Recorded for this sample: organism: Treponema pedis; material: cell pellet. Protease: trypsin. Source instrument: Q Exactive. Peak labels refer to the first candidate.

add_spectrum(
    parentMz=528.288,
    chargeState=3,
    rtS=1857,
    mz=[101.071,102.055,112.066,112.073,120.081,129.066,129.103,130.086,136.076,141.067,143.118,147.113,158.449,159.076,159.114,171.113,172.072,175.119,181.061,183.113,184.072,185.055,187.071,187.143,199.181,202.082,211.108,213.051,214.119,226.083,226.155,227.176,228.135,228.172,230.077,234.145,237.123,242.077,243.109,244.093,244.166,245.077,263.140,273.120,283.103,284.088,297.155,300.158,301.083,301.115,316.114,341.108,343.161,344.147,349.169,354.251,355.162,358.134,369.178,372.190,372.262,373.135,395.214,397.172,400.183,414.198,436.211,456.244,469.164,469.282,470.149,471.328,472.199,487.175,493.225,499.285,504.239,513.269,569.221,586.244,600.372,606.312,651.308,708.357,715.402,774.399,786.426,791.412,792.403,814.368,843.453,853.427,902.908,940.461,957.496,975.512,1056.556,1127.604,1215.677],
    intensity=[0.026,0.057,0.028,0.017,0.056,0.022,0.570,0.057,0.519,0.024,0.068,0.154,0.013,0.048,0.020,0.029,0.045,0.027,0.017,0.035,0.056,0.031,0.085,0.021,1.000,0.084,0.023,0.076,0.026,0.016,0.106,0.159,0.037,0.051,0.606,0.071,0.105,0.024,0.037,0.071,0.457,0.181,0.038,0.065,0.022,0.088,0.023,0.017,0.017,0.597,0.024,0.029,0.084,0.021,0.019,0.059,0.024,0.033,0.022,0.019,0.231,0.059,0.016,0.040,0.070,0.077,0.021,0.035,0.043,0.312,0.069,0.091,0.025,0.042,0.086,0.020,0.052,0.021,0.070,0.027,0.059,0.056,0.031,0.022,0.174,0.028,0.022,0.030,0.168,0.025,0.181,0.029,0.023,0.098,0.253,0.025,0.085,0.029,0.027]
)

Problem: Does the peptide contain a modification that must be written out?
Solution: No reportable modification.

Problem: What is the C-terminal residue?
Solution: Lysine, i.e. K.

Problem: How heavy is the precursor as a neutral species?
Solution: Applying (m/z − 1.00728) × 3 yields 1581.842 Da.

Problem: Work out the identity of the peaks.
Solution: 199.181 a2, 301.115 internal NDA, 129.103 y1-H2O, 244.166 y2, 957.496 y9, 372.262 y3, 843.453 y8, 715.402 y6, 227.176 b2, 147.113 y1, 226.155 y2-H2O, 940.461 y9-NH3, 471.328 y4, 1056.556 y10, 343.161 internal IND, 414.198 internal INDA, 244.093 internal GAD, 400.183 internal NDAV, 600.372 y5, 354.251 y3-H2O, 373.135 internal GADE, 102.055 immonium E, 130.086 y1-NH3, 243.109 internal NGA, 456.244 b4, 358.134 internal NGAD, 1127.604 y11, 316.114 internal ADE, 786.426 y7, 344.147 internal DEV

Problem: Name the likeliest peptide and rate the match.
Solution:
* LINDAVNGADEVKPK (confidence 0.99)
Probable co-eluting peptide: YVSVLGSDSK/2 at m/z 527.78, with 234.145 y2, 263.140 b2, 349.169 y3, 493.225 y5, 606.312 y6, 792.403 y8